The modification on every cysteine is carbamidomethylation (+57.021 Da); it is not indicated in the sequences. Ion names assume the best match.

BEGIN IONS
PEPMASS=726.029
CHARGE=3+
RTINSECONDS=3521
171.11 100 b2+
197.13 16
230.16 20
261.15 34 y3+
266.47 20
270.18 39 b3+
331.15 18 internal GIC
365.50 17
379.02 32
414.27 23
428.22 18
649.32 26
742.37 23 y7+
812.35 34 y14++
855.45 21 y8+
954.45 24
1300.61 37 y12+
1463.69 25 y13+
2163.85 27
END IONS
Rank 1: VAVLGICYGMQEICHALGGK 0.90
Mods: only the fixed ones; Intensity explained: 60%; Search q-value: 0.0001; Protein match: GMP synthase [glutamine-hydrolyzing] (TGGT1_230450, S7WIM0); Species: Toxoplasma gondii; Observed mass: 2175.065 Da; Order not fixed by the main ion series: V1-A2, L4-I6, G9-E12, C14-L17, G18-K20

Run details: organism=Toxoplasma gondii GT1. The peptides come from proteins digested with trypsin. Spectrometer: Q Exactive Plus.